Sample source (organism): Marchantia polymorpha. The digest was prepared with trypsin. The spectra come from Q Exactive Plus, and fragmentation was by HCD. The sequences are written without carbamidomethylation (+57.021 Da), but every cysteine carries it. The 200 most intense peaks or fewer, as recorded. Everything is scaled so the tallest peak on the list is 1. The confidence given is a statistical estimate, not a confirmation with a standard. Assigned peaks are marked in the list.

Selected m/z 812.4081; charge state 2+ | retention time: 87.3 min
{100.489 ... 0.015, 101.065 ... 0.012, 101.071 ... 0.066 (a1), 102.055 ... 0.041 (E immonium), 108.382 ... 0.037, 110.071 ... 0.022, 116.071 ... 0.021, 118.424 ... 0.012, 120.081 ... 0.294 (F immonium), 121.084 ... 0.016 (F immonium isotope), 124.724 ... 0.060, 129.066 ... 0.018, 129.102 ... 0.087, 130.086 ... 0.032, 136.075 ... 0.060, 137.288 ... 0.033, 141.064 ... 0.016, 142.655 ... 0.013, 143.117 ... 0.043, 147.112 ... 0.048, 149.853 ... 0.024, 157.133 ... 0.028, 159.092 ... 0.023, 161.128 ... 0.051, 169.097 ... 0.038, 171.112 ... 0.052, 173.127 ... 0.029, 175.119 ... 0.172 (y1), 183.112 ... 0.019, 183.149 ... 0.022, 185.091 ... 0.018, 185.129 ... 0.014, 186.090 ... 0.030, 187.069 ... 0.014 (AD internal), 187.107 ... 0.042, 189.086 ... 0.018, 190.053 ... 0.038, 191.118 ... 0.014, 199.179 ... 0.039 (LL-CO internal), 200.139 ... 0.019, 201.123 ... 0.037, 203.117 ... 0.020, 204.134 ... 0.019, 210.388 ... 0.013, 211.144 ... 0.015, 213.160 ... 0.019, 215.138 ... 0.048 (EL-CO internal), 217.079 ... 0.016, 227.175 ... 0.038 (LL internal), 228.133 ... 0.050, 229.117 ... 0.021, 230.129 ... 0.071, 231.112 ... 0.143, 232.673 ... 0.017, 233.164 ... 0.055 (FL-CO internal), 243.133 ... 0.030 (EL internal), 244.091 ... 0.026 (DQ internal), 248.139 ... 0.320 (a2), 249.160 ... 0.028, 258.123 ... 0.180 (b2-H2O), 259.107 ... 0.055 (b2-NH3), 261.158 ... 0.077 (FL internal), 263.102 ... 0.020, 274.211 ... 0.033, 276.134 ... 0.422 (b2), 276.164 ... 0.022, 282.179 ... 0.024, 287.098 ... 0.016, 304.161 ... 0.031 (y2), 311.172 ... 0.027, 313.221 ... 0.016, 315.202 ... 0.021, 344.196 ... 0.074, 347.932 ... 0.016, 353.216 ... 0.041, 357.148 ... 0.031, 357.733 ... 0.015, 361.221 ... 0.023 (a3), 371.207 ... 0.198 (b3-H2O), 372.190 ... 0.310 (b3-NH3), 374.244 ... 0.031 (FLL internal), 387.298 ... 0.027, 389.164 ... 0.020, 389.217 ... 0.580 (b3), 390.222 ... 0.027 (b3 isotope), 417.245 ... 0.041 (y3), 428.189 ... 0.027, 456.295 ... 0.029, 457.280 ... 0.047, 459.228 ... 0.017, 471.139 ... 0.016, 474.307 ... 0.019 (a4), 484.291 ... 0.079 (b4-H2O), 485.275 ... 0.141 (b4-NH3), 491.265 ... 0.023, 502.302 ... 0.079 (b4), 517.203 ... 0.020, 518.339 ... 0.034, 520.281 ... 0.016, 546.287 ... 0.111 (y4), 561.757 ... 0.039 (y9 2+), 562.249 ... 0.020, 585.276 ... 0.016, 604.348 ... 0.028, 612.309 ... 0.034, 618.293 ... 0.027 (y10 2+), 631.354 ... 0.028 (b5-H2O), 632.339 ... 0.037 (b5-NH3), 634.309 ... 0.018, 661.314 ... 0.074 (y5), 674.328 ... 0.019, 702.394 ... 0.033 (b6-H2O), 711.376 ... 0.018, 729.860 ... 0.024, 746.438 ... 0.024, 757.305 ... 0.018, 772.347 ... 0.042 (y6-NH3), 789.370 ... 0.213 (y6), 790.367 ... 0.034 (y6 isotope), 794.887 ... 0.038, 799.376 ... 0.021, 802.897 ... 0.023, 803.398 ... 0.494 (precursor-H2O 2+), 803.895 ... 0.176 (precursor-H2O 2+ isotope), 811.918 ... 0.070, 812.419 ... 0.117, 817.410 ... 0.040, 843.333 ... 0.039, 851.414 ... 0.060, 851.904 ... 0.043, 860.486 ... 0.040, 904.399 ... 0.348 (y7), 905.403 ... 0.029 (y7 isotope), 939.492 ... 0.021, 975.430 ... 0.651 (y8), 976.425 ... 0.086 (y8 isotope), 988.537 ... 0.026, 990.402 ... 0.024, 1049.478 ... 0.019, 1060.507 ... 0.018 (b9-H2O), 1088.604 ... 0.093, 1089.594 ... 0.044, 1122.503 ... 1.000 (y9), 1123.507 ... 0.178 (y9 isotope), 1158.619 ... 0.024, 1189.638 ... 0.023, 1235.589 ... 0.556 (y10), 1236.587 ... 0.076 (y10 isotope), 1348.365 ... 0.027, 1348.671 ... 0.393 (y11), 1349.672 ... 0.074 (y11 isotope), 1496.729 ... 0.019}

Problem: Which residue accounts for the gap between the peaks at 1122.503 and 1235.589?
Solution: The spacing comes out at 113.086. That corresponds to leucine or isoleucine (L/I), residue mass 113.084.

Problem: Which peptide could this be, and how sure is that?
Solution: QFLLFADQDELER, 99%

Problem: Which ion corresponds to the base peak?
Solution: What appears at m/z 1122.503 is y9, namely the last 9 residues (FADQDELER), charge 1+.

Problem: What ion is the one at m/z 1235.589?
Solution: The peak at m/z 1235.589 belongs to y10, i.e. the last 10 residues (LFADQDELER), charge 1+.

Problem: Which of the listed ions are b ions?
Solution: b2, b3 and b4.

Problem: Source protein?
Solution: protein disulfide-isomerase (AXG93_1162s1200, A0A176WQY8), residues 370 to 382 (shared; other genes: 1).